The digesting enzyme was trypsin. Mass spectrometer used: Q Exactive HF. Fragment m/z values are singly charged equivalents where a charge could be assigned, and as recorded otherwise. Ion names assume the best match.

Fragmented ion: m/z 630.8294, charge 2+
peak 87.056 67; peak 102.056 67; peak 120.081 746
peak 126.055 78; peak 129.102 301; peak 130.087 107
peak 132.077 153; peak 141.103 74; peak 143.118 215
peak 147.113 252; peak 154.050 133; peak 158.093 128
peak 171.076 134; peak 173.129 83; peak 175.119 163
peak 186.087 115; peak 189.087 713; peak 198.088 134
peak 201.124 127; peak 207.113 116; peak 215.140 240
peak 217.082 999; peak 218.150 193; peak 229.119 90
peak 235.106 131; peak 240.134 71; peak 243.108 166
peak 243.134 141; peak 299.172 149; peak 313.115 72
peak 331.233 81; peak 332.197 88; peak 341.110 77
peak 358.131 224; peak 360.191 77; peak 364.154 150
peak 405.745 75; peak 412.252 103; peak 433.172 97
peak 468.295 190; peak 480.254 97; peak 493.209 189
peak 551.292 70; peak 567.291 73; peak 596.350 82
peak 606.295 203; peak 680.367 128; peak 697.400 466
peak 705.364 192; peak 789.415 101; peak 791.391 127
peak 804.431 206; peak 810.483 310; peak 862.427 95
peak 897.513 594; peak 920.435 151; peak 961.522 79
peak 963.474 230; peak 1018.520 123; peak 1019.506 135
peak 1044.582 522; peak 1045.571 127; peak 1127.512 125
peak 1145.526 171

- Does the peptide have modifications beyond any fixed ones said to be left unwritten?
  No, none to report.

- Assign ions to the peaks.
  147.113 y1 +K | 218.150 y2 +A | 331.233 y3 +L | 468.295 y4 +H | 596.350 y5 +Q | 697.400 y6 +T | 810.483 y7 +L | 405.745 y7++ | 897.513 y8 +S | 1044.582 y9 +F | 217.082 b2 +SE | 364.154 b3 +F | 129.102 y1-H2O | 130.087 y1-NH3 | 201.124 y2-NH3 | 680.367 y6-NH3 | 433.172 b4-H2O | 189.087 a2 | 207.113 int. FS-CO | 215.140 int. LT | 235.106 int. FS | 480.254 int. LTQH | 102.056 E immonium | 120.081 F immonium

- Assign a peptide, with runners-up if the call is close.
  SEFSLTQHLAK
Probability correct: 0.90
Next best: none close